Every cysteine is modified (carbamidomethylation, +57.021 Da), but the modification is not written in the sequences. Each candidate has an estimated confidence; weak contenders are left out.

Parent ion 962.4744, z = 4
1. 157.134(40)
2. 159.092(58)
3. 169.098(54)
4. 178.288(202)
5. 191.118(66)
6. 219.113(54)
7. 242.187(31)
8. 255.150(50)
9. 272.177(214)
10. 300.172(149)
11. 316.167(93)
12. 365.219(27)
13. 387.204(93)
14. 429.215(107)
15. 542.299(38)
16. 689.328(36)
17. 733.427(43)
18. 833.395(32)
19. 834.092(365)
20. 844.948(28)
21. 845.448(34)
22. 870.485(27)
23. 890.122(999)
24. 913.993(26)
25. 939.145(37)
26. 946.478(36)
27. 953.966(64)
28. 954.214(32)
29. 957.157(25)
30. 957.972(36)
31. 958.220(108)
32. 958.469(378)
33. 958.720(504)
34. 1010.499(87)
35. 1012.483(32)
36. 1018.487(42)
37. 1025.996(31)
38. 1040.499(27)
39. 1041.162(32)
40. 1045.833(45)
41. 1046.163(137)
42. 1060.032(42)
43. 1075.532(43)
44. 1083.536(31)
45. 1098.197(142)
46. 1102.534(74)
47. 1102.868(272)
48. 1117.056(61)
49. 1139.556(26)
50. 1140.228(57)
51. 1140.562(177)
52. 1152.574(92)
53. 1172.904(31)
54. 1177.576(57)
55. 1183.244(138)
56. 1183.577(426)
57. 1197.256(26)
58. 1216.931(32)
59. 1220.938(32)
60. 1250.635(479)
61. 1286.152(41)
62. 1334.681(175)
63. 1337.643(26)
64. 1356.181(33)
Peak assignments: -
Candidate: unidentified
Precursor neutral mass: 3845.868 Da

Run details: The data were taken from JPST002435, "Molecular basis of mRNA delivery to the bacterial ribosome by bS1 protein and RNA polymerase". The sample was taken from Escherichia coli. Sample details: fraction: peptide SEC fraction 6. The protease here was trypsin. Instrument: Orbitrap Fusion Lumos (fragmentation by HCD).